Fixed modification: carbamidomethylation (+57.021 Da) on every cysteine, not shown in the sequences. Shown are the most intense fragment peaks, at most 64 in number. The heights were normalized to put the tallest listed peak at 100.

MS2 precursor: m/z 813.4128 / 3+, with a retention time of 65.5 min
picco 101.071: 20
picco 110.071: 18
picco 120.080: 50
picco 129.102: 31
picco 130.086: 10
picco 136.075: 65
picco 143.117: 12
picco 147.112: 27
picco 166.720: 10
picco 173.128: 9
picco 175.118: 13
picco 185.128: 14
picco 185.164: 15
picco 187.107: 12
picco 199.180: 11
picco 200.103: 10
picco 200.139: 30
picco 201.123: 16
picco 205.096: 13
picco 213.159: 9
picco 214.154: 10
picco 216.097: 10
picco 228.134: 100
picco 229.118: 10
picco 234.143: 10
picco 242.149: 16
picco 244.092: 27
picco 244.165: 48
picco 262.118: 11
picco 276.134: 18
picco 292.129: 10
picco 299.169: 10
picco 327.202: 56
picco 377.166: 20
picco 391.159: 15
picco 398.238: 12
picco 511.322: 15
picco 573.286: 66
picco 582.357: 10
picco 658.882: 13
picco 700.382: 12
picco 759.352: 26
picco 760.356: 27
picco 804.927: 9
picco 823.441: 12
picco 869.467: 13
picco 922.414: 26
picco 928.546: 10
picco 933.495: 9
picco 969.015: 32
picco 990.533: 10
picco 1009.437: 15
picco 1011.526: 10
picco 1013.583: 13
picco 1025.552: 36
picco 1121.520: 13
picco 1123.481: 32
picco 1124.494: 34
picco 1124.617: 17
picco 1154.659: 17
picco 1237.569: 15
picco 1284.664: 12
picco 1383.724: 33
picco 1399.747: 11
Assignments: 147.112 y1+ +K, 377.166 y3+ +DD, 573.286 y5+ +PV, 759.352 y7+ +GE, 922.414 y8+ +Y, 1009.437 y9+ +S, 1123.481 y10+ +N, 228.134 b2+ +IN, 327.202 b3+ +V, 511.322 b5+ +LA, 582.357 b6+ +A, 129.102 y1-H2O+, 130.086 y1-NH3+, 200.139 a2+, 398.238 internal NVLA, 101.071 imm. Q, 136.075 imm. Y, 760.356 y7+ isotope, 1124.494 y10+ isotope
Call: INVLAAQYQSLLNSYGEPVDDK picked at isotope +1, very likely
PTMs: none | Calculated monoisotopic mass: 2436.2173 Da | Protein's organism: Homo sapiens | Stretches of unproven order: I1-N2, L4-A5, Q7-L12, G16-E17, P18-V19

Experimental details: Sample: Homo sapiens. Experimental condition: clinical group: histologically normal; time: fetal; material: brain; extract: SDS-PAGE gel protein fractionation; method: gel fractionation, LTQ Orbitrap Velos; fraction: 10. The protease used was trypsin. MS2 fragmentation method: HCD.